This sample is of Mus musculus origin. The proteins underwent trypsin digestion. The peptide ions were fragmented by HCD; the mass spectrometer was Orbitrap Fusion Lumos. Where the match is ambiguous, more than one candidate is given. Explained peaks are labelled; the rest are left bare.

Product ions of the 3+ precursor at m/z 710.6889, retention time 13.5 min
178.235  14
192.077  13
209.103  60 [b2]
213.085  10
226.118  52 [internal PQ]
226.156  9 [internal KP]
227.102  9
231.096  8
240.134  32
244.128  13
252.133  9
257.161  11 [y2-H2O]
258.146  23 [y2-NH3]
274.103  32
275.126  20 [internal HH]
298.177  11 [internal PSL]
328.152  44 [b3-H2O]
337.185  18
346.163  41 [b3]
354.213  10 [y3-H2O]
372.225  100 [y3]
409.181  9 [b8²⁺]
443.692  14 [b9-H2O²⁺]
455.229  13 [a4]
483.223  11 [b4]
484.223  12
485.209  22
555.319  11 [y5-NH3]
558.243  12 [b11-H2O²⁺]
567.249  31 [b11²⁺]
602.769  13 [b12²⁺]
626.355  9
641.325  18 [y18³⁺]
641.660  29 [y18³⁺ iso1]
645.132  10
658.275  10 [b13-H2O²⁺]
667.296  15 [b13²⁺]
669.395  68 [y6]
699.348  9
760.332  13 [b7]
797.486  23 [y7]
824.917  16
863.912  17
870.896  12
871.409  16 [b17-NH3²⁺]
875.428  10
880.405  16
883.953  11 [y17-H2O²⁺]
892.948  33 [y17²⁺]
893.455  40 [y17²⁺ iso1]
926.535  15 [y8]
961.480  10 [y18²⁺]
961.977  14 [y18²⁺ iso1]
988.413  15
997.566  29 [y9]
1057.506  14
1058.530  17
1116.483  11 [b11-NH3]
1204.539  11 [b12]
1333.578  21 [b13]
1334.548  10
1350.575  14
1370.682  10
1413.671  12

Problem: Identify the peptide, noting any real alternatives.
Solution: AHHHGGYGSTQAEKPSLPQK (confidence 0.99)